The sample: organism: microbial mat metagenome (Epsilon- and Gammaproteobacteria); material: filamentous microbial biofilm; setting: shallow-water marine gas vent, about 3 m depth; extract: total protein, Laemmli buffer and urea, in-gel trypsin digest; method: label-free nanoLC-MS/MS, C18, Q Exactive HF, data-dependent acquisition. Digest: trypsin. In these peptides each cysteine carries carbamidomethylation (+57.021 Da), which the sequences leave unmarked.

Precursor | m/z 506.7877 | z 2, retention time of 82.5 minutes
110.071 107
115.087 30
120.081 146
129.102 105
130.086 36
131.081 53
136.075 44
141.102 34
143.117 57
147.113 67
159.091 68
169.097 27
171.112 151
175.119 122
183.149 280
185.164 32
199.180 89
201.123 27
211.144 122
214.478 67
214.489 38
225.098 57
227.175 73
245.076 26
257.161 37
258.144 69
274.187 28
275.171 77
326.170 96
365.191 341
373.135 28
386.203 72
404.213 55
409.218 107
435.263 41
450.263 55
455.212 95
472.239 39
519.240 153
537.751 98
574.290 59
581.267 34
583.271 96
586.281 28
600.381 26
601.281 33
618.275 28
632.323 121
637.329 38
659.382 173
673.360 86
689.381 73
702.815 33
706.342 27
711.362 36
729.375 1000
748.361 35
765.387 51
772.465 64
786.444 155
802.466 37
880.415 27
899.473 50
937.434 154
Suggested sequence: LGIPLDEQK, 99%
Precursor mass error: +0.8 ppm; Bond coverage: 8 of 8; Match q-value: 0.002
Annotation:
110.071 107 = unknown
115.087 30 = unknown
120.081 146 = unknown
129.102 105 = y1-H2O+
130.086 36 = y1-NH3+
131.081 53 = unknown
136.075 44 = unknown
141.102 34 = unknown
143.117 57 = a2+
147.113 67 = y1+
159.091 68 = unknown
169.097 27 = unknown
171.112 151 = b2+
175.119 122 = unknown
183.149 280 = unknown
185.164 32 = unknown
199.180 89 = unknown
201.123 27 = unknown
211.144 122 = unknown
214.478 67 = unknown
214.489 38 = unknown
225.098 57 = unknown
227.175 73 = unknown
245.076 26 = unknown
257.161 37 = y2-H2O+
258.144 69 = y2-NH3+
274.187 28 = unknown
275.171 77 = y2+
326.170 96 = int. PLD
365.191 341 = y6++
373.135 28 = int. DEQ
386.203 72 = y3-H2O+
404.213 55 = y3+
409.218 107 = unknown
435.263 41 = unknown
450.263 55 = unknown
455.212 95 = int. PLDE
472.239 39 = unknown
519.240 153 = y4+
537.751 98 = unknown
574.290 59 = unknown
581.267 34 = unknown
583.271 96 = int. PLDEQ
586.281 28 = unknown
600.381 26 = unknown
601.281 33 = unknown
618.275 28 = unknown
632.323 121 = y5+
637.329 38 = unknown
659.382 173 = unknown
673.360 86 = unknown
689.381 73 = unknown
702.815 33 = unknown
706.342 27 = unknown
711.362 36 = y6-H2O+
729.375 1000 = y6+
748.361 35 = unknown
765.387 51 = unknown
772.465 64 = unknown
786.444 155 = unknown
802.466 37 = unknown
880.415 27 = unknown
899.473 50 = y8+
937.434 154 = unknown